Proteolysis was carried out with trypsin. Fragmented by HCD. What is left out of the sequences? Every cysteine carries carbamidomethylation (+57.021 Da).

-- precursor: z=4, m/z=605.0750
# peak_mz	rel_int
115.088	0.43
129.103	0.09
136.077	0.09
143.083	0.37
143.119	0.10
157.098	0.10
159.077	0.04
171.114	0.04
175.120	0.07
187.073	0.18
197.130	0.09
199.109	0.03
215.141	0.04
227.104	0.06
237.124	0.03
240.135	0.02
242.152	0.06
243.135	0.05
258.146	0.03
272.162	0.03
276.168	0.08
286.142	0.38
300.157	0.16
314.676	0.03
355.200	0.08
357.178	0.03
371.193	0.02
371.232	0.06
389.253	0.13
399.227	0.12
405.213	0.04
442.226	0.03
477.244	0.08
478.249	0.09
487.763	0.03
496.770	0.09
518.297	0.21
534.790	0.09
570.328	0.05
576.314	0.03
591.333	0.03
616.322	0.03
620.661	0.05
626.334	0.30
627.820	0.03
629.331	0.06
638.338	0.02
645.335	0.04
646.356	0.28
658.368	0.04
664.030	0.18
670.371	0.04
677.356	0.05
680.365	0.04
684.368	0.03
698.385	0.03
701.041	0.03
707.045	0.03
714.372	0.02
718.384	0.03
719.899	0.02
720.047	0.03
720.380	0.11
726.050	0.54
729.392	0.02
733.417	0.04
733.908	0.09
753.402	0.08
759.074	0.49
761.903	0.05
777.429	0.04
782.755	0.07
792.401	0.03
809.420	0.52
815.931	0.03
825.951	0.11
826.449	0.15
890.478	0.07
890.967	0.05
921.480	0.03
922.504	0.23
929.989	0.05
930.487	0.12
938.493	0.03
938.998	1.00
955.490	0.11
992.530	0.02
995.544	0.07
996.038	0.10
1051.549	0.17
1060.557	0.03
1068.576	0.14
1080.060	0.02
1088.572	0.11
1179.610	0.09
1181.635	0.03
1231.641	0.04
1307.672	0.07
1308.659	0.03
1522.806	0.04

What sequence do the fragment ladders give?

Precursor m/z 605.0750 at 4+ works out to 2416.271 Da neutral mass.

The y series is read from the C-terminus and starts from water plus a proton (19.018):
y1 175.120: +156.102 = R
y2 276.168: +101.048 = T
y3 389.253: +113.085 = L/I
y4 518.297: +129.044 = E
y5 646.356: +128.059 = Q
y6 809.420: +163.064 = Y
y7 922.504: +113.084 = L/I
y8 1051.549: +129.045 = E
y9 1179.610: +128.061 = Q
y10 1307.672: +128.062 = Q
y12 1522.806: +215.134 = a gap (could be K + S, in either order)
Intact peptide (MH+) less the final y ion: 894.47 = a gap of unknown composition

b series, N-terminal residue first, counted from a proton (1.007):
b2 143.083: +142.076 = a gap consistent with A + A
b3 242.152: +99.069 = V

Given the precursor mass, the b ion at 242.152 and the y ion at 1522.806 break bonds that are 653.33 apart: a gap of unknown composition

Result: <142.076>V<653.33><215.134>QQELYQELTR, incomplete where a mass is shown. Read L as L or I.

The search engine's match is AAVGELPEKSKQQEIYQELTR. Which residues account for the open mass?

The gap of 142.076 is AA, calculated 142.074.
The gap of 653.33 is GELPEK, calculated 653.338.
The gap of 215.134 is SK, calculated 215.127.
Peptide mass: 2416.260 Da (calculated).

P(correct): 0.99
Explained peaks: 938.998 is y15^2, 726.050 is y18^3, 809.420 is y6, 759.074 is y19^3, 115.088 is a2, 286.142 is internal VGE, 143.083 is b2, 626.334 is y15^3, 646.356 is y5, 922.504 is y7, 518.297 is y4, 187.073 is internal GE, 664.030 is y16^3, 1051.549 is y8, 300.157 is internal GEL, 826.449 is y13^2 iso1, 389.253 is y3, 930.487 is y15-17^2, 399.227 is internal VGEL, 825.951 is y13^2, 1088.572 is y18^2, 157.098 is internal VG, 143.119 is internal AV-28, 996.038 is y16^2 iso1, 129.103 is internal VG-28, 136.077 is immonium Y, 1179.610 is y9, 197.130 is internal LT-18, 355.200 is internal PEK, 276.168 is y2, 782.755 is y20^3, 995.544 is y16^2, 890.478 is y14^2, 1307.672 is y10, 175.120 is y1, 227.104 is internal PE, 242.152 is b3, 629.331 is y5-17, 761.903 is y12^2, 243.135 is internal EL, 929.989 is y15-18^2, 570.328 is internal PEKSK, 215.141 is internal LT, 405.213 is y6^2, 159.077 is internal GE-28, 1522.806 is y12, 171.114 is internal AV, 645.335 is y10-18^2, 258.146 is internal EK, 199.109 is internal PE-28, 698.385 is internal PEKSKQ, 707.045 is y17^3, 357.178 is internal AVGE, 314.676 is y5-18^2, 792.401 is y6-17, 718.384 is y11^2, 1080.060 is y18-17^2, 371.193 is internal QEI, 240.135 is internal EK-18